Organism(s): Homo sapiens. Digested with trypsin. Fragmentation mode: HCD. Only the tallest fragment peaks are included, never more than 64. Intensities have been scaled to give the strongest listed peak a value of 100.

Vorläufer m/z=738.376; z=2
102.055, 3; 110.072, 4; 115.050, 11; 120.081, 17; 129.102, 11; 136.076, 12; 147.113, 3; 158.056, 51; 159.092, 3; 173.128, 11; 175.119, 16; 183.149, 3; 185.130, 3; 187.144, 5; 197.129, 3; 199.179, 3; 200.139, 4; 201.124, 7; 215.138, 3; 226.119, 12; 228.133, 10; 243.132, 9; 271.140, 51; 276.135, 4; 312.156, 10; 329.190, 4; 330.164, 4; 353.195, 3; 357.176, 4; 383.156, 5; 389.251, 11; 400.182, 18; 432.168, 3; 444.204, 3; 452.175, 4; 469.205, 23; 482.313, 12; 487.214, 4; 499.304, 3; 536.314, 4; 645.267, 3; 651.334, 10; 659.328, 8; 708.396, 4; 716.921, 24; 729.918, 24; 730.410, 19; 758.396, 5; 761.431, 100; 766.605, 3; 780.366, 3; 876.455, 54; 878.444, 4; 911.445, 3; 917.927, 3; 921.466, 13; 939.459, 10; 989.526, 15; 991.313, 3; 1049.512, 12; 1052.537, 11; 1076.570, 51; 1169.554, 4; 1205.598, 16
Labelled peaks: y1 +R 175.119, y3 +TI 389.251, y4 +F 536.314, y6 +PQ 761.431, y7 +D 876.455, y9 +SI 1076.570, b1 +[Carbamyl]-N 158.056, b2 +L 271.140, b3 +E 400.182, b4 +S 487.214, y11-NH3^2+ 651.334, b3-NH3 383.156, b4-H2O 469.205, int(SI-CO) 173.128, int(TI-CO) 187.144, int(TI-H2O) 197.129, int(SI) 201.124, int(TI) 215.138, int(PQ) 226.119, int(LE) 243.132, int(QF) 276.135, int(LES-H2O) 312.156, int(LES) 330.164, E immonium 102.055, F immonium 120.081
Peptide: [Carbamyl]-NLESIDPQFTIR [almost certain]
Formula: C64H102N18O22
Theoretical neutral mass: 1474.7416 Da
Bonds covered: 9 of 11
Protein: Leucine-rich repeat and calponin homology domain-containing protein 1 (LRCH1, Q9Y2L9)